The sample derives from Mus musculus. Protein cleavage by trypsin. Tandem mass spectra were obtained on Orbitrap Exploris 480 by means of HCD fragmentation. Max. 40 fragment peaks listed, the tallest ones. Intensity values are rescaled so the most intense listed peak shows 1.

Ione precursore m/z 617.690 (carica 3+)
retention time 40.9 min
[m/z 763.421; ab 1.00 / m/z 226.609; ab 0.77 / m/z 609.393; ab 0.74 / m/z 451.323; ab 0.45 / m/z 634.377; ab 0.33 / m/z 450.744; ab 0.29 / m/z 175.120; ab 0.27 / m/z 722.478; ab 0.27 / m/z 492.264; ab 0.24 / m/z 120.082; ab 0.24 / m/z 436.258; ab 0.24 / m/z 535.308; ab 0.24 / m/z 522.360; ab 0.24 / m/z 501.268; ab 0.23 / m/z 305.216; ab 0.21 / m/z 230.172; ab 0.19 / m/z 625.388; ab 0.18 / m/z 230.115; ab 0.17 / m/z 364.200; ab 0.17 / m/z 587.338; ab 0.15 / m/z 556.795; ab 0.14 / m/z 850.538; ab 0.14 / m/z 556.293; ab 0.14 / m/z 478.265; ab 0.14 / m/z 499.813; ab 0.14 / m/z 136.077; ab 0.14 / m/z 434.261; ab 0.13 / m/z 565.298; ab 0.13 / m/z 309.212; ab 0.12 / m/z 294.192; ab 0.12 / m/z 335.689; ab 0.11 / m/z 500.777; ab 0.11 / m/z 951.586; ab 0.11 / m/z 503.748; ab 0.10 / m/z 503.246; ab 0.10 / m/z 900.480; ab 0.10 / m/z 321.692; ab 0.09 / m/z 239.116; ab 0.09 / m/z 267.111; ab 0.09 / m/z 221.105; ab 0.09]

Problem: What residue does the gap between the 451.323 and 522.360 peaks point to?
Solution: The match is alanine (A): gap 71.037, residue mass 71.037.

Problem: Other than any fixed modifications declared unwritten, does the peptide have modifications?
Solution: Yes, a TMTpro tag on the N-terminus and a TMTpro tag on K11.

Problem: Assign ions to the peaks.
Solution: y(1) = 451.323 | y(2) = 522.360 | y(3) = 609.393 | y(4) = 722.478 | y(5) = 850.538 | y(6) = 951.586 | b(1) = 434.261 | b(2) = 535.308 | b(3) = 634.377 | b(4) = 763.421 | b(5) = 900.480 | b(5)^2 = 450.744 | b(6)^2 = 501.268 | b(7)^2 = 565.298 | b(6)-H2O^2 = 492.264 | b(7)-H2O^2 = 556.293 | int HT-H2O = 221.105 | int TQ = 230.115 | int HT = 239.116 | int EH = 267.111 | tag ion = 305.216 | b(7)-H2O^2 13C = 556.795

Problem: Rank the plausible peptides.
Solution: [TMTpro]-ETVEHTQISAK[TMTpro]
Conf.: 99%

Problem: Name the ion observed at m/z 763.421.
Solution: The peak at m/z 763.421 is assigned to b(4), which represents the first 4 residues (ETVE), charge 1+.

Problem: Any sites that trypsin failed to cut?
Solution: It has none.

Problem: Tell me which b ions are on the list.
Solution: b1, b2, b3, b4, b5, b6 and b7.

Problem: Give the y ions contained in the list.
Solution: y1, y2, y3, y4, y5 and y6.